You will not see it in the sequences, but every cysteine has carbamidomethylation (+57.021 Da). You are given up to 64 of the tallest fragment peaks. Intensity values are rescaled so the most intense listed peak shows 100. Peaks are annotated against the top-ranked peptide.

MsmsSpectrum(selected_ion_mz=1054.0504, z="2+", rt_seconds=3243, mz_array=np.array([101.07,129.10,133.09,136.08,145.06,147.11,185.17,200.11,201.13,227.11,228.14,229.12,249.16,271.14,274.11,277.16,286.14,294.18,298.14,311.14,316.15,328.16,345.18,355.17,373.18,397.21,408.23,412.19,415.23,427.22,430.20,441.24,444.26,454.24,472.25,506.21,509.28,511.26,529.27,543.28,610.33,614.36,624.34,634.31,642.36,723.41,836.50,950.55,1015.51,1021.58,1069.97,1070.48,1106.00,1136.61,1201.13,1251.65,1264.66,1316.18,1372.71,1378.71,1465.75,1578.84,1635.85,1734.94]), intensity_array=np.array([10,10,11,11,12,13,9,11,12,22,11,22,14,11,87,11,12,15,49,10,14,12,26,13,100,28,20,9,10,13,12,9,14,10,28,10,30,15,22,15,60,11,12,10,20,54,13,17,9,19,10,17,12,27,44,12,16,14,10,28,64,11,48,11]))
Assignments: {"147.11": "y1", "294.18": "y2", "408.23": "y3", "509.28": "y4", "610.33": "y5", "723.41": "y6", "836.50": "y7", "950.55": "y8", "1021.58": "y9", "1136.61": "y10", "1264.66": "y11", "1378.71": "y12", "1465.75": "y13", "1578.84": "y14", "1635.85": "y15", "1734.94": "y16", "145.06": "b2", "274.11": "b3", "373.18": "b4", "472.25": "b5", "529.27": "b6", "642.36": "b7", "129.10": "y1-H2O", "277.16": "y2-NH3", "355.17": "b4-H2O", "454.24": "b5-H2O", "511.26": "b6-H2O", "624.34": "b7-H2O", "345.18": "a4", "614.36": "a7", "201.13": "internal-LS", "228.14": "internal-NI", "229.12": "internal-EV", "286.14": "internal-GEV", "101.07": "Imm-Q"}
Likeliest peptide: SGEVVGLSNQDANILTTNFK, probability 99%
Modified residues: none; Elemental formula: C90H147N25O33; Theoretical neutral mass: 2106.0593 Da; Mass error: +12.8 ppm; Backbone bonds with an ion: 18 of 19; Source protein: Tyrosine-protein phosphatase (RAK27_10995, A0AAW9K7F6); Taxon: Carnobacterium maltaromaticum

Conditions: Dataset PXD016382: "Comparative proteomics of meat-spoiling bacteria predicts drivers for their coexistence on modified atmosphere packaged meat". Sample conditions: material: bacterial cells; medium: meat simulation medium; time: exponential growth phase. Enzyme used for proteolysis: trypsin. Instrument: Q Exactive HF-X (fragmentation by HCD).